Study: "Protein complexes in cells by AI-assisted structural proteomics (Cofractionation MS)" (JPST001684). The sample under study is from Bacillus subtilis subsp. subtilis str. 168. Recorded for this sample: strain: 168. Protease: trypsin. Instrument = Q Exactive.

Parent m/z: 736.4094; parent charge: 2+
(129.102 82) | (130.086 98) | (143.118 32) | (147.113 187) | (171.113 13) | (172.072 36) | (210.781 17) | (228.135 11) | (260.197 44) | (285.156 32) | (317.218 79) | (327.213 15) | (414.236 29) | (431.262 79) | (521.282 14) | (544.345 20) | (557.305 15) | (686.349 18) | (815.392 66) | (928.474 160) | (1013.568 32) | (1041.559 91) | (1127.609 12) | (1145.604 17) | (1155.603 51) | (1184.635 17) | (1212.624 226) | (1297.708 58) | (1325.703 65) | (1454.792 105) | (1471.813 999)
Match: VARTEEELINGIK
Est. probability: 0.99
Mods: none
Monoisotopic mass: 1470.8042 Da
Intensity explained: 96%
Cleavages seen: 10 of 12
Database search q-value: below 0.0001
From protein: Biotin carboxylase 1 (accC1, P49787)
Protein positions: 170-182
Organism: Bacillus subtilis
Precursor neutral mass: 1470.804 Da
Peak identities: 129.102 = y1-H2O | 130.086 = y1-NH3 | 143.118 = a2 | 147.113 = y1 | 171.113 = b2 | 172.072 = NG internal | 228.135 = IN internal | 260.197 = y2 | 285.156 = ING internal | 317.218 = y3 | 327.213 = b3 | 414.236 = y4-NH3 | 431.262 = y4 | 521.282 = b9 2+ | 544.345 = y5 | 557.305 = b5 | 686.349 = b6 | 815.392 = b7 | 928.474 = b8 | 1013.568 = a9 | 1041.559 = b9 | 1127.609 = a10 | 1145.604 = y10 | 1155.603 = b10 | 1184.635 = a11 | 1212.624 = b11 | 1297.708 = a12 | 1325.703 = b12 | 1471.813 = prec